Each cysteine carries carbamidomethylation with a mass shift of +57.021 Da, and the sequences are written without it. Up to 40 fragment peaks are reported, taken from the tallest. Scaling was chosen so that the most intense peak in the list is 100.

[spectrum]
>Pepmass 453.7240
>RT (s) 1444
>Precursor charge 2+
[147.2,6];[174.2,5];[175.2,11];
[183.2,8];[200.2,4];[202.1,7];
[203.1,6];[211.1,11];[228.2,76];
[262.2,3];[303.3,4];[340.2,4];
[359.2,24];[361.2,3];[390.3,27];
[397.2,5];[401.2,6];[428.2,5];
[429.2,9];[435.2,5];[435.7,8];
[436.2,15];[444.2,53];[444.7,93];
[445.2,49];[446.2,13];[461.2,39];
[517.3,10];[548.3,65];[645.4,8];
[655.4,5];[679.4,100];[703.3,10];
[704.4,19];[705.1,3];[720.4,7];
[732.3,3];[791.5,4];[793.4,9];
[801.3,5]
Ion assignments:
679.4,y6+
444.7,p-H2O++
228.2,b2+
548.3,y5+
461.2,y4+
390.3,y3+
359.2,b3+
704.4,a7+
175.2,y1+
211.1,b2-NH3+
517.3,b5+
793.4,y7+
429.2,b4-NH3+
428.2,b4-H2O+
397.2,y7++
303.3,y2+
340.2,y6++
200.2,a2+
732.3,b7+
Best match: LNMSASQR
Assignment confidence: 99%
Theoretical neutral mass: 905.4389 Da; Share of listed intensity explained: 69%; Cleavages seen: 7 of 7; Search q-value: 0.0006; Order not shown by the fragments: none

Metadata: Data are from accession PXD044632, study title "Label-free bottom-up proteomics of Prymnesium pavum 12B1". The sample was taken from Prymnesium parvum. The sample: strain: 12B1; material: lyophilized cell pellet; extract: tryptic peptides (urea/SDS lysate). The digest was prepared with trypsin. Fragmentation by CID; spectra measured on Orbitrap Fusion. Fragment tolerance: 0.5 m/z.